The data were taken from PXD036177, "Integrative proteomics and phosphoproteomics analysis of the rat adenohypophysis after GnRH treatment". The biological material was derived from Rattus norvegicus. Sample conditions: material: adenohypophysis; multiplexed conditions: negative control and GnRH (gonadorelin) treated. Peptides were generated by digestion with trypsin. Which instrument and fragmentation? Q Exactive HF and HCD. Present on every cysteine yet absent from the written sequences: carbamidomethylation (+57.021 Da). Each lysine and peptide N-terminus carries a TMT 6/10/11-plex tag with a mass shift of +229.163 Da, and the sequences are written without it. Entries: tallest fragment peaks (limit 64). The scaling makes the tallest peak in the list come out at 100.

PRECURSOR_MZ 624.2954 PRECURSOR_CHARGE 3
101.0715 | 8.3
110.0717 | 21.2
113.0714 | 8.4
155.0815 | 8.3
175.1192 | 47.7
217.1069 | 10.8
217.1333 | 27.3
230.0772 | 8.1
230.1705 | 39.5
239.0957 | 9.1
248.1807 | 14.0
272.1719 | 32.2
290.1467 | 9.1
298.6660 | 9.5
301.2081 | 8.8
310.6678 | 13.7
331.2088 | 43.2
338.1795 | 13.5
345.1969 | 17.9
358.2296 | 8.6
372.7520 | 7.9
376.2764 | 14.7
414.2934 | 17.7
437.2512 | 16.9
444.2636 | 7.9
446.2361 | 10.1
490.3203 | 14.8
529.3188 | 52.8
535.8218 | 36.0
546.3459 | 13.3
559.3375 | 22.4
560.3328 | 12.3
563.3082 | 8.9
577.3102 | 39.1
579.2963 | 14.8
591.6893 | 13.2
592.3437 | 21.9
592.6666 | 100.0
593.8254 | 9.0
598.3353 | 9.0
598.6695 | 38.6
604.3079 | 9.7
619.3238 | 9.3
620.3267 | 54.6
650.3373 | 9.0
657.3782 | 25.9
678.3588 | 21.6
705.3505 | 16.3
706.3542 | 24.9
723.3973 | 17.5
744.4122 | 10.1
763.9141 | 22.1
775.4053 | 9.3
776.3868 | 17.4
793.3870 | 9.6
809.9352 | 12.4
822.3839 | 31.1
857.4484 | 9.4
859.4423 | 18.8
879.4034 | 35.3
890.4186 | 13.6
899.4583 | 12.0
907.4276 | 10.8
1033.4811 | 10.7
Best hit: YGEAGDGPGW(diox)GGPHPR [90%]
Mods: dioxidation on W10
Elemental formula: C79[13C]4H116N23[15N]O26
Calculated monoisotopic mass: 1869.8597 Da
Backbone bonds with an ion: 9 of 15
Measured neutral mass: 1869.864 Da
Ion assignments:
mz,ion
110.07,imm(H)
175.12,y(1)
230.08,int GDG
230.17,cleaved tag
272.17,y(2)
310.67,y(6) 2+
563.31,y(5)
579.30,b(3)
620.33,y(6)
650.34,b(4)
822.38,b(6)
879.40,b(7)
1033.48,b(9)